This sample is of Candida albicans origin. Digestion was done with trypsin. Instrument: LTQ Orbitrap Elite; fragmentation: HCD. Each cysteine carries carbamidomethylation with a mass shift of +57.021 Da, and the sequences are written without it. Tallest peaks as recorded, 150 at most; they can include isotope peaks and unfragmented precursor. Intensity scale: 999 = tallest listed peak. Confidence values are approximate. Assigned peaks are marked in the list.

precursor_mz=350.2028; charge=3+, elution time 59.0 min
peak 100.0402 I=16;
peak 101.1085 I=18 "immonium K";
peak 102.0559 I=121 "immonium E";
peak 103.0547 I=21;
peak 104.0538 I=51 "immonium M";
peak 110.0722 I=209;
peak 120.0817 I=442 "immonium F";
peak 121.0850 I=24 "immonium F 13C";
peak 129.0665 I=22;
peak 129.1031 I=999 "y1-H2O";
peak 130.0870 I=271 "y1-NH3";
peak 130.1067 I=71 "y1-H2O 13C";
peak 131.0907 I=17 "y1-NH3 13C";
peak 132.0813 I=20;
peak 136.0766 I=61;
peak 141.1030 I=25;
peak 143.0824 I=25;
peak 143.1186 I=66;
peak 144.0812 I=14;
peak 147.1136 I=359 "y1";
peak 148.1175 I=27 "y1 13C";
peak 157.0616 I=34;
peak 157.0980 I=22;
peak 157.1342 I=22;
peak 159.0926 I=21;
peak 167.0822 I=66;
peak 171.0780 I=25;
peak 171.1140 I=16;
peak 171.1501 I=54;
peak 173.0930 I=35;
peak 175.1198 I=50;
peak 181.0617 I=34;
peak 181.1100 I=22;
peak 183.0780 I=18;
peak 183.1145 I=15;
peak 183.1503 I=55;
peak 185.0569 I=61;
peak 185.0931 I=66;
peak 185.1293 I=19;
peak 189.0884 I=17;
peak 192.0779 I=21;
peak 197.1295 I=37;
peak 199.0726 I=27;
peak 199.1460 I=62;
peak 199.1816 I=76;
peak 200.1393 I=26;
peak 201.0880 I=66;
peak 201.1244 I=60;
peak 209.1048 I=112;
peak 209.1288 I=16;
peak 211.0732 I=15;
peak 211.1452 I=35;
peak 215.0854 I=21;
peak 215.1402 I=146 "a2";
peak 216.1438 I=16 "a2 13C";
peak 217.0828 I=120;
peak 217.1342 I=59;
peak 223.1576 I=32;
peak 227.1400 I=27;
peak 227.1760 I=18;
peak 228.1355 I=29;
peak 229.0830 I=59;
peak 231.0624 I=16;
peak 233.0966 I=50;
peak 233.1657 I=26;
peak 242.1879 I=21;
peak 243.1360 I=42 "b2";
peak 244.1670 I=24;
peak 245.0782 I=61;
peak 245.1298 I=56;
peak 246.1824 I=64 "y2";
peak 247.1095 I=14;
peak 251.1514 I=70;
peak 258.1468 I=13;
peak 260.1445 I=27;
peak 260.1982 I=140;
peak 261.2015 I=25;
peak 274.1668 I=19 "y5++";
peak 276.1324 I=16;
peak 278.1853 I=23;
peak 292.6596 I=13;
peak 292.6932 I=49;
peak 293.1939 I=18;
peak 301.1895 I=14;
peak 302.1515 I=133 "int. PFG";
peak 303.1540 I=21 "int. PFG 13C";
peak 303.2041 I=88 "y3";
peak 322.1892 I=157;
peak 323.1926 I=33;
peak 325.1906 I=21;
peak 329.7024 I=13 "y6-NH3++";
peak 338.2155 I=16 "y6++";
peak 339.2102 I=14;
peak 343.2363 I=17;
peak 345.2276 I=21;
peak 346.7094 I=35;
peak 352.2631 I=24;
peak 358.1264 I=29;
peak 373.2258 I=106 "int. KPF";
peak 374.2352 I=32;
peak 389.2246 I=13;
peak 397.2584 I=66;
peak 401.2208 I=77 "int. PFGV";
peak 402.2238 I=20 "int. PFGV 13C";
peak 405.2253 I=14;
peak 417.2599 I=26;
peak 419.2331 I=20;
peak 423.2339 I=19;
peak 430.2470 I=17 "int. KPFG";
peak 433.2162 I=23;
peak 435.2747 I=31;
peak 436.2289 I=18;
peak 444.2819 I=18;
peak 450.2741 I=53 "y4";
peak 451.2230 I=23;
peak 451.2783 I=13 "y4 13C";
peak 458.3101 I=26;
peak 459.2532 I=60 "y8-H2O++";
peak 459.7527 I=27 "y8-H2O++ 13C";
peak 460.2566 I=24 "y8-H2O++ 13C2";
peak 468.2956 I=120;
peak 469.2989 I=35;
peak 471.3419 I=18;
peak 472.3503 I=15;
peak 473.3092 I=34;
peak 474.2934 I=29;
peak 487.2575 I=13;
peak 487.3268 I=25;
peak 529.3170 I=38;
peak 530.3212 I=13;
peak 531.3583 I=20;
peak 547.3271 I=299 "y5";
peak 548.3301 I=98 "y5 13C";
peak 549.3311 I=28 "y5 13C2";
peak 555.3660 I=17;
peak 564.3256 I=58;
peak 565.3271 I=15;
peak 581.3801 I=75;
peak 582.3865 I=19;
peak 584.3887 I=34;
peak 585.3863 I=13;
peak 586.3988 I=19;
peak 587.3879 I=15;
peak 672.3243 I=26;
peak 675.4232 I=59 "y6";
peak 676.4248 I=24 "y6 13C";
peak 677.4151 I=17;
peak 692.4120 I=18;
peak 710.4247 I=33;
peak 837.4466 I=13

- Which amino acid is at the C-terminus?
  K = lysine.

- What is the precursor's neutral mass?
  1047.587 Da [(m/z − 1.00728) × 3].

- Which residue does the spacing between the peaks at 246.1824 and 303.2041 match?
  Peak-to-peak difference 57.0217; matches glycine (G), residue mass 57.0215.

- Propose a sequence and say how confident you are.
  LEMKPFGVK - firm

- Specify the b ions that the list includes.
  b2.

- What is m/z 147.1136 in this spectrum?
  Peak m/z 147.1136 -> y1: the last residue (K), charge 1+.

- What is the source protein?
  Acylglycerone-phosphate reductase (AYR1, A0A1D8PJ12), residues 166 to 174.

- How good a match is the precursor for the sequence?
  The m/z should be 350.2002 in theory, so the error is +7.5 ppm.